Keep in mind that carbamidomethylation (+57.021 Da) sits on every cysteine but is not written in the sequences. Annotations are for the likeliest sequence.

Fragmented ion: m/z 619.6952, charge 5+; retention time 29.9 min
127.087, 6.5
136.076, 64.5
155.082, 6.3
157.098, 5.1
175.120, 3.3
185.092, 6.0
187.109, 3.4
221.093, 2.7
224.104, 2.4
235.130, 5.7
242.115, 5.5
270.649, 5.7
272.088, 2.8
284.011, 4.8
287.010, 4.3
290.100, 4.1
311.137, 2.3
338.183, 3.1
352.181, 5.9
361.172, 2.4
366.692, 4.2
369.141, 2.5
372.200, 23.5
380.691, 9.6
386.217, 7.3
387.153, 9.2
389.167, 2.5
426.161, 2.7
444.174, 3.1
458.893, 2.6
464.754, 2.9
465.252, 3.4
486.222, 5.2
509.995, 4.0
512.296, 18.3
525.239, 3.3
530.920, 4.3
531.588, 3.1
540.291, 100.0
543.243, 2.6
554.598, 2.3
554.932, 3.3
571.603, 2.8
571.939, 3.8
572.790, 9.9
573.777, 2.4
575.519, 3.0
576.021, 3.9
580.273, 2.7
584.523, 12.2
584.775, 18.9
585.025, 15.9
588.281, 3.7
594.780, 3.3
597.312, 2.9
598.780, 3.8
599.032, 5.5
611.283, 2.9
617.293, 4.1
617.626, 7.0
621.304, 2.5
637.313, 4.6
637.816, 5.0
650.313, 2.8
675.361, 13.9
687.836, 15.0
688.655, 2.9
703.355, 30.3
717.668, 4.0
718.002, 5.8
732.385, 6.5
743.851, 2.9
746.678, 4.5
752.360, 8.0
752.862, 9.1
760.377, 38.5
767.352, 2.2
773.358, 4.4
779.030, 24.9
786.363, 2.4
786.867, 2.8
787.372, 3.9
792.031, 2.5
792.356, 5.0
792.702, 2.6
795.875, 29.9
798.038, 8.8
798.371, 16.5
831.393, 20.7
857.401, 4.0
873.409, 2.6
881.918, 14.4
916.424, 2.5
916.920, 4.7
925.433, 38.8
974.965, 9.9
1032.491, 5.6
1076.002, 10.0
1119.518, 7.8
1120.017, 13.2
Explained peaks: 175.120 = y1; 386.217 = y3; 464.754 = y7 2+; 572.790 = y9 2+; 637.313 = y10 2+; 687.836 = y11 2+; 458.893 = y11 3+; 752.360 = y12 2+; 795.875 = y13 2+; 530.920 = y13 3+; 831.393 = y14 2+; 554.598 = y14 3+; 881.918 = y15 2+; 588.281 = y15 3+; 925.433 = y16 2+; 617.293 = y16 3+; 974.965 = y17 2+; 650.313 = y17 3+; 1032.491 = y18 2+; 688.655 = y18 3+; 1076.002 = y19 2+; 717.668 = y19 3+; 1119.518 = y20 2+; 746.678 = y20 3+; 779.030 = y21 3+; 798.038 = y22 3+; 372.200 = b4; 235.130 = b5 2+; 540.291 = b6; 270.649 = b6 2+; 703.355 = b7; 352.181 = b7 2+; 760.377 = b8; 380.691 = b8 2+; 752.862 = b16 2+; 786.867 = y13-H2O 2+; 873.409 = y15-NH3 2+; 916.424 = y16-H2O 2+; 916.920 = y16-NH3 2+; 743.851 = b16-H2O 2+; 787.372 = b17-H2O 2+; 512.296 = a6; 675.361 = a7; 732.385 = a8; 127.087 = int GP-CO; 155.082 = int GP; 157.098 = int PS-CO; 185.092 = int PS; 187.109 = int VS; 221.093 = int YG; 224.104 = int GPS-H2O; 242.115 = int GPS; 272.088 = int SSD-H2O; 290.100 = int SSD; 387.153 = int PSSD; 389.167 = int SSDV; 486.222 = int PSSDV; 136.076 = Imm-Y; 465.252 = y7 2+ M+1; 554.932 = y14 3+ M+1; 617.626 = y16 3+ M+1; 637.816 = y10 2+ M+1; 718.002 = y19 3+ M+1; 798.371 = y22 3+ M+1; 1120.017 = y20 2+ M+1
Peptide call: RTGGPAYGPSSDVSTASETESEKREEPNR
Probability: 0.99
Also possible: none
Mods: none; Molecular formula: C125H200N40O52; Theoretical neutral mass: 3093.4235 Da; Intensity explained: 83%; Cleavages seen: 20 of 28; Measured neutral mass: 3093.440 Da

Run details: The sample under study is from Homo sapiens. Protein cleavage by trypsin. Fragmentation used: HCD.